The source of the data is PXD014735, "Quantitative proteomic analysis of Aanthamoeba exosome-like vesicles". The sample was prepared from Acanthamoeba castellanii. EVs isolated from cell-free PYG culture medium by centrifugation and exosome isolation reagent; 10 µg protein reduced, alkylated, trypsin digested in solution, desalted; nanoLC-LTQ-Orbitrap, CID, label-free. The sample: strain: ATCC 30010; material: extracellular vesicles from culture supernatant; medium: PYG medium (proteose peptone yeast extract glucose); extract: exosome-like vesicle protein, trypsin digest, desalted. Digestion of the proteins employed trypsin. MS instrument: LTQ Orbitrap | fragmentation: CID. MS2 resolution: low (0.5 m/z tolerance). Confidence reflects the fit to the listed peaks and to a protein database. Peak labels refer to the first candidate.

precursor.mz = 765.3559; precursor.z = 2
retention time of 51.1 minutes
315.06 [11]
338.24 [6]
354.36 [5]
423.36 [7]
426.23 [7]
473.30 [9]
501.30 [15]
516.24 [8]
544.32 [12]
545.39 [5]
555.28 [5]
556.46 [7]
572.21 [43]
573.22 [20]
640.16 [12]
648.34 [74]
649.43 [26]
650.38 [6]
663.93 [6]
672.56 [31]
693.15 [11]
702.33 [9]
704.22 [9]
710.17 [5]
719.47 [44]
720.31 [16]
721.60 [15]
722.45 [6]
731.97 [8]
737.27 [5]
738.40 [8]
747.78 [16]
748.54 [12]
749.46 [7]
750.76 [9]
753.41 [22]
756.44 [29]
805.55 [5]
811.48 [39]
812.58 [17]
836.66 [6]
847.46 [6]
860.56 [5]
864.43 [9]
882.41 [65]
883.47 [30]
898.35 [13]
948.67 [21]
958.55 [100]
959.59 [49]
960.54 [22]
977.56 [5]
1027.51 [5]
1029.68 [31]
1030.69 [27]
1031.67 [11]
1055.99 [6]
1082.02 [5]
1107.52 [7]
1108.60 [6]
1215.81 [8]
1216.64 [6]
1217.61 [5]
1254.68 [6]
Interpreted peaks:
m/z 958.55: y8
m/z 648.34: y6
m/z 882.41: b7
m/z 959.59: y8 isotope
m/z 719.47: b6
m/z 572.21: b5
m/z 811.48: y7
m/z 672.56: y11 2+
m/z 1029.68: y9
m/z 883.47: b7 isotope
m/z 756.44: parent-H2O 2+
m/z 649.43: y6 isotope
m/z 573.22: b5 isotope
m/z 812.58: y7 isotope
m/z 720.31: b6 isotope
m/z 501.30: b4
m/z 544.32: a5
m/z 315.06: b3
m/z 473.30: a4
m/z 864.43: b7-H2O
m/z 702.33: b6-NH3
m/z 1215.81: y10
m/z 1107.52: b10
m/z 423.36: y3
m/z 1216.64: y10 isotope
m/z 1108.60: b10 isotope
m/z 1254.68: b11
m/z 555.28: b5-NH3
Peptide: GEQWAFYPGAFEK
Match confidence: 99%
Elemental formula: C74H96N16O20
Precursor error: -0.9 ppm
Share of listed intensity explained: 68%
Bond coverage: 8 of 12
From protein: C8 sterol isomerase (ACA1_374200, L8GHW5)
Protein's organism: Acanthamoeba castellanii
Termini: one end was not made by the enzyme
Order not fixed by the main ion series: G1-E2, P8-A10, E12-K13